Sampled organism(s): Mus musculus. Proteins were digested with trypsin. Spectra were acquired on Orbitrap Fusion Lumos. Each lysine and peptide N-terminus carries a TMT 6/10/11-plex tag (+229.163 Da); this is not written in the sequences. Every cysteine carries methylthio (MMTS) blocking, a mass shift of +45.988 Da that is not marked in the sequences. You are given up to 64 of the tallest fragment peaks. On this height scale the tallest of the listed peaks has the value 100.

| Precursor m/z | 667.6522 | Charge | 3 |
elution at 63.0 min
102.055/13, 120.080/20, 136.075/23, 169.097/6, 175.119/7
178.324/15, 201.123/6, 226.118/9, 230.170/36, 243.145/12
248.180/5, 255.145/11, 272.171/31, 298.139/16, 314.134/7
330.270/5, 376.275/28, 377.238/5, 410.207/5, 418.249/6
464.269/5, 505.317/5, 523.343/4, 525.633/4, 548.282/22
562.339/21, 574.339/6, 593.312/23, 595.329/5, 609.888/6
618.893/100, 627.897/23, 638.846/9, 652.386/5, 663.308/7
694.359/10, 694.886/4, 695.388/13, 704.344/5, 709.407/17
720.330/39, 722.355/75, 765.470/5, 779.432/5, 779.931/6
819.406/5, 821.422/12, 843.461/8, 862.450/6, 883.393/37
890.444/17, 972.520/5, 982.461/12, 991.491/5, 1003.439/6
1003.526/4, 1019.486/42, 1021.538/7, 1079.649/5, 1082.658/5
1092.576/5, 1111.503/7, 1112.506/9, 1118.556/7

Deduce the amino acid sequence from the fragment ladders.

The neutral mass calculated from the precursor m/z 667.6522 and charge 3+ is 1999.935 Da.

y series, reading in from the C-terminus, initial value water plus a proton (19.018):
y1 175.119: +156.101 = R
y2 272.171: +97.052 = P
y4 548.282: +276.111 = a gap consistent with E + F
y5 663.308: +115.026 = D
y6 720.330: +57.022 = G
y7 883.393: +163.063 = Y
y8 982.461: +99.068 = V
y9 1111.503: +129.042 = E
Subtract the last y ion from the whole peptide (MH+): 889.44 = an unread stretch

b ladder (N-terminus first), start = proton (1.007):
b1 377.238: +376.231 = F with the terminal +229.16
b2 464.269: +87.031 = S
b3 593.312: +129.043 = E
b4 722.355: +129.043 = E
b5 819.406: +97.051 = P
b6 890.444: +71.038 = A
b7 1019.486: +129.042 = E
b8 1118.556: +99.070 = V

The steps fix FSEEPAEVYGD[gap 276.111]PR, where a mass stands for residues that they leave open.

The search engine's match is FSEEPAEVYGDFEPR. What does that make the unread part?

FE accounts for the 276.111 gap (calc. 276.111).
Calculated mass 1999.937 Da; observed 1999.935 Da.

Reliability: 99%
Interpreted peaks:
m/z 102.055: immonium E
m/z 120.080: immonium F
m/z 136.075: immonium Y
m/z 169.097: internal PA
m/z 175.119: y1
m/z 230.170: tag ion
m/z 255.145: y2-17
m/z 272.171: y2
m/z 298.139: internal EPA
m/z 377.238: b1
m/z 464.269: b2
m/z 548.282: y4
m/z 593.312: b3
m/z 663.308: y5
m/z 694.359: a4
m/z 704.344: b4-18
m/z 720.330: y6
m/z 722.355: b4
m/z 819.406: b5
m/z 862.450: a6
m/z 883.393: y7
m/z 890.444: b6
m/z 982.461: y8
m/z 991.491: a7
m/z 1019.486: b7
m/z 1111.503: y9
m/z 1112.506: y9 isotope
m/z 1118.556: b8